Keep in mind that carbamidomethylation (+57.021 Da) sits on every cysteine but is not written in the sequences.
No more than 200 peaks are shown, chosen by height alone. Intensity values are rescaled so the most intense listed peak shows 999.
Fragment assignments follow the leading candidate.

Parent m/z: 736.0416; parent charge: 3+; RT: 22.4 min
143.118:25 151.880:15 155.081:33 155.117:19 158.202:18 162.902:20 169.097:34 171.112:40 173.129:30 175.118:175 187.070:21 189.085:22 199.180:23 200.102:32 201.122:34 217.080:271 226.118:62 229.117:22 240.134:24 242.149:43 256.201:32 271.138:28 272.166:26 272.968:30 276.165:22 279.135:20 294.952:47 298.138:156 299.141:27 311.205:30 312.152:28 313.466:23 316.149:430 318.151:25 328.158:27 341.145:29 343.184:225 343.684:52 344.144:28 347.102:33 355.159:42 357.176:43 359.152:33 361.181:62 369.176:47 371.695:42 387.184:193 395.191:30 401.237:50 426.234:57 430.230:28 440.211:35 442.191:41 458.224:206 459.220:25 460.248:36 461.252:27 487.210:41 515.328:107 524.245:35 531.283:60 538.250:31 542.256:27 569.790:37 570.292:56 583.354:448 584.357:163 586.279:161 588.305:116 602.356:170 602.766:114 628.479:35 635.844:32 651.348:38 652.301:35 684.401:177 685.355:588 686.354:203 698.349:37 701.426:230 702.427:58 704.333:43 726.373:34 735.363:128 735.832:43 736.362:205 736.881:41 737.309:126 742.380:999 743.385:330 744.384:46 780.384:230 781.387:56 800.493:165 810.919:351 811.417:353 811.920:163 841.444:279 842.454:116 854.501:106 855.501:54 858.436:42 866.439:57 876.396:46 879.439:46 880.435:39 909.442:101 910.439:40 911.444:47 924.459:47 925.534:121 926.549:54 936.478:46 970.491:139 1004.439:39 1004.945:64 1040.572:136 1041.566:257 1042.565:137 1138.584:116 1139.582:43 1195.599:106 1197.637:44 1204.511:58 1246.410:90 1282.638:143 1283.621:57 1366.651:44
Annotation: y1 175.118 | y3 361.181 | y4 460.248 | y5 531.283 | y6 588.305 | y7 685.355 | y7++ 343.184 | y8 742.380 | y8++ 371.695 | y9 841.444 | y10 970.491 | y12 1138.584 | y12++ 569.790 | y13 1195.599 | y14 1282.638 | y15++ 698.349 | y18++ 810.919 | b2 217.080 | b3 316.149 | b4 387.184 | b5 458.224 | b6 586.279 | b10 924.459 | y6-H2O 570.292 | y19-NH3++ 866.439 | b3-H2O 298.138 | b4-H2O 369.176 | b5-H2O 440.211 | a2 189.085 | a5 430.230 | VA-CO internal 143.118 | GP internal 155.081 | PA internal 169.097 | VA internal 171.112 | LS-CO internal 173.129 | GE internal 187.070 | AQ internal 200.102 | LS internal 201.122 | QP internal 226.118 | EV internal 229.117 | VAA internal 242.149 | AAQ internal 271.138 | GPAE internal 355.159 | AEVG internal 357.176 | PAGLS internal 426.234 | b3-H2O iso1 299.141 | y7++ iso1 343.684 | y7 iso1 686.354 | y8 iso1 743.385 | y8 iso2 744.384 | y18++ iso1 811.417 | y18++ iso2 811.920 | y9 iso1 842.454 | y12 iso1 1139.582
First choice: SEVAAQPAGLSGPAEVGPGAVGER
Posterior probability: 0.99
Modified residues: none | Formula: C93H152N28O34 | Monoisotopic mass: 2205.1026 Da | Intensity explained: 58% | Bonds covered: 18 of 23 | Protein match: Lysine-specific histone demethylase 1A (KDM1A, O60341) | Position in protein: 35-58 | Stretches of unproven order: S1-E2, P7-G9, P13-A14, G22-E23

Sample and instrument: Biological source: Homo sapiens. Sample conditions: run type: fraction series; strain: Jurkat; material: cell lysate; extract: ubiquitinated peptides (COFRADIC enrichment); method: Q Exactive. The spectra were recorded with HCD fragmentation.